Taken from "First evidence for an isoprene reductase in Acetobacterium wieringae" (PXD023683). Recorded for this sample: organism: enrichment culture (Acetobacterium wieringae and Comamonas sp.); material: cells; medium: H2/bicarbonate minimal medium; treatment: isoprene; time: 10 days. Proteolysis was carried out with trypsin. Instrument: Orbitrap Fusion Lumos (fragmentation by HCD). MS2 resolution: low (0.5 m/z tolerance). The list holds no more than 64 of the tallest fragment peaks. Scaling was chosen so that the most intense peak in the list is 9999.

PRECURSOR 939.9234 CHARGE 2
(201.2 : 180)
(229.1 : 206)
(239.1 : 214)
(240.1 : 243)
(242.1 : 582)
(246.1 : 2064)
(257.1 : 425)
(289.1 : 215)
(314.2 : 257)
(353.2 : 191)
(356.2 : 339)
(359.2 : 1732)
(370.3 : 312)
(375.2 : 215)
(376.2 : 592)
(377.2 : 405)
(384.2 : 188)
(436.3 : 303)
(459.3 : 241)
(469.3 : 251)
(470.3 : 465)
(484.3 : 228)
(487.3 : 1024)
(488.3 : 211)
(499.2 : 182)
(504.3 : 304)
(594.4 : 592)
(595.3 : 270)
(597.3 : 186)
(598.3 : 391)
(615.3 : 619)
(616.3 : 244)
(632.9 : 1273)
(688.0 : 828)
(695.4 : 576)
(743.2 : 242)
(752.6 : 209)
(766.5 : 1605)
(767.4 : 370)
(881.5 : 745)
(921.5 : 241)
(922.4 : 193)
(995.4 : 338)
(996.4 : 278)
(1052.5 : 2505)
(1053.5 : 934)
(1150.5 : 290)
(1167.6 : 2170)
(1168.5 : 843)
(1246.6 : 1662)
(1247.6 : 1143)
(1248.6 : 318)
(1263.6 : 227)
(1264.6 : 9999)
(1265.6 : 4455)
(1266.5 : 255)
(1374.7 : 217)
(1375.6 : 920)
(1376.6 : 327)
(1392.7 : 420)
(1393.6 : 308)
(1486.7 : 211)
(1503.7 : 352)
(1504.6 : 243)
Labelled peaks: 289.1: y2, 436.3: y3, 594.4: y5, 766.5: y7, 881.5: y8, 995.4: y9, 1052.5: y10, 1167.6: y11, 1264.6: y12, 632.9: y12^2, 1392.7: y13, 246.1: b2, 359.2: b3, 487.3: b4, 615.3: b5, 1150.5: y11-NH3, 1246.6: y12-H2O, 1374.7: y13-H2O, 1375.6: y13-NH3, 688.0: y13-H2O^2, 1503.7: y14-NH3, 229.1: b2-NH3, 469.3: b4-H2O, 470.3: b4-NH3, 597.3: b5-H2O, 598.3: b5-NH3, 459.3: a4, 488.3: b4+i, 595.3: y5+i, 616.3: b5+i, 767.4: y7+i, 1053.5: y10+i, 1168.5: y11+i, 1265.6: y12+i, 1376.6: y13-NH3+i, 1393.6: y13+i, 1504.6: y14-NH3+i
Top hit: MNLQQPN[+0.9840]GNDATGTFNR (0.85); alternatively MNLQQPNGN[+0.9840]DATGTFNR (0.15)
Modifications: deamidation on N7
Calculated monoisotopic mass: 1877.8326 Da
Precursor error: -0.2 ppm
Cleavages seen: 12 of 16
Order not shown by the fragments: M1-N2, A11-T12, G13-T14, N16-R17